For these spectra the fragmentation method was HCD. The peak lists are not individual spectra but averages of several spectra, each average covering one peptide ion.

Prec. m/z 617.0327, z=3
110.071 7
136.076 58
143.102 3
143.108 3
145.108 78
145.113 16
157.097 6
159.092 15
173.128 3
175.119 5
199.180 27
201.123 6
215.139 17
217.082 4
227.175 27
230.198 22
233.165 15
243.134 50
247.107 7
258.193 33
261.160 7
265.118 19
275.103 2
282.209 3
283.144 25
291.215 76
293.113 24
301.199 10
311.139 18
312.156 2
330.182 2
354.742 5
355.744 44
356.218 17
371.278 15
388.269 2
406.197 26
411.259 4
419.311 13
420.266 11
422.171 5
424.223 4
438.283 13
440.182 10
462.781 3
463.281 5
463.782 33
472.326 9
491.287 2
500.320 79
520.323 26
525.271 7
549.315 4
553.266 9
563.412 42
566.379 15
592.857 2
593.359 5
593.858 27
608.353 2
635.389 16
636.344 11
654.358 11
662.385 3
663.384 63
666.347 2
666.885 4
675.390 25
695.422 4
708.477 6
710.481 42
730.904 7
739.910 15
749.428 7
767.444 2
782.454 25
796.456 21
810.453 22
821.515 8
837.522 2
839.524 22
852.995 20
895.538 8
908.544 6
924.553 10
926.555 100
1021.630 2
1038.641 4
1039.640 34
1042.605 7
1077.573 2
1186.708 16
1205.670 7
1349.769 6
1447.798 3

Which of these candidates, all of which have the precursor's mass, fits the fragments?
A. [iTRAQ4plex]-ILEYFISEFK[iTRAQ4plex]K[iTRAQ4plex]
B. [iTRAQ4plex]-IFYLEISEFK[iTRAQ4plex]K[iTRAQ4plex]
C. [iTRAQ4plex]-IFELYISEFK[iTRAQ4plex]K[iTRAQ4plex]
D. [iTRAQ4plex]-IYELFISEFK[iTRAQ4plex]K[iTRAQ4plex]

A. Ion types: b and y; matched: 22 for A, 14 for B, 14 for C and 17 for D.

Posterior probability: 0.99
Ion assignments:
imm. Y: 136.076
whole tag: 145.108
int. IS-CO: 173.128
int. IS: 201.123
int. LE-CO: 215.139
int. SE: 217.082
a1: 230.198
int. FI-CO: 233.165
int. LE: 243.134
b1: 258.193
int. FI: 261.160
int. EY-CO: 265.118
int. EY-H2O: 275.103
y2²⁺: 282.209
int. YF-CO: 283.144
y1: 291.215
int. EY: 293.113
int. YF: 311.139
y3²⁺: 355.744
b2: 371.278
int. LEY: 406.197
y4-H2O²⁺: 411.259
y4²⁺: 420.266
int. EYF-H2O: 422.171
int. YFI: 424.223
int. EYF: 440.182
y5²⁺: 463.782
a3: 472.326
b3: 500.320
y6²⁺: 520.323
int. EFK[iTRAQ4plex]: 549.315
int. LEYF: 553.266
y2: 563.412
y7²⁺: 593.858
a4: 635.389
int. SEFK[iTRAQ4plex]: 636.344
b4: 663.384
y8²⁺: 675.390
y3: 710.481
y9-H2O²⁺: 730.904
y9²⁺: 739.910
a5: 782.454
y10²⁺: 796.456
b5: 810.453
y4-H2O: 821.515
y4: 839.524
y5-H2O: 908.544
y5: 926.555
y6-H2O: 1021.630
y6: 1039.640
y7: 1186.708
y8: 1349.769